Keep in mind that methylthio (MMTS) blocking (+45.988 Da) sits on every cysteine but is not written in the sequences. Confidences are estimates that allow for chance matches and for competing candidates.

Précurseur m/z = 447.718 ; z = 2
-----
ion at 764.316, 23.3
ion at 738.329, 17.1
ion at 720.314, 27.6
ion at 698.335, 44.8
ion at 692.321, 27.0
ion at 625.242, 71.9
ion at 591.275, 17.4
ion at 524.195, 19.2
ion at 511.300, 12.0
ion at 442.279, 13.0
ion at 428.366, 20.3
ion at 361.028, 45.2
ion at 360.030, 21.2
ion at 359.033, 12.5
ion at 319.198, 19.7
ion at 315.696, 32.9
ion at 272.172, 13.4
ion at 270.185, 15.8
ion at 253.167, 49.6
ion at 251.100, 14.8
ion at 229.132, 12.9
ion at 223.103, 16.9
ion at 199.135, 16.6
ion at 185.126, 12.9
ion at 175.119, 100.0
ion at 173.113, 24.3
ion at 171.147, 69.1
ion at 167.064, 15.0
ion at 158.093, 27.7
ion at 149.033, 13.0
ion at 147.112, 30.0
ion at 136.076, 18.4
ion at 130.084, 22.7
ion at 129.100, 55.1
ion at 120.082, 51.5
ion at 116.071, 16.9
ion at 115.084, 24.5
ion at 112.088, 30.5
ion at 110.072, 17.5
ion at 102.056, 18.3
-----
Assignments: y1 +R (175.119) | y4 +ACE (524.195) | y5 +T (625.242) | b4 (442.279) | b5 +C (591.275) | b6 +E (720.314) | y1-NH3 (158.093) | y6-NH3 (764.316) | b2-NH3 (253.167) | a6 (692.321) | imm. E (102.056) | imm. R-NH3 (112.088)
First choice: LRTACER (99%)
Mods: only the fixed ones
Backbone bonds with an ion: 5 of 6
Stretches of unproven order: L1-R2

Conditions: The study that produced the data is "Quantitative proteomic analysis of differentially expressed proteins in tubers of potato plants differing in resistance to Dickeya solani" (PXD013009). The sample was prepared from Solanum tuberosum. The sample: material: tuber tissue. Enzymatic digestion was performed using trypsin. The measurements were made on Q Exactive.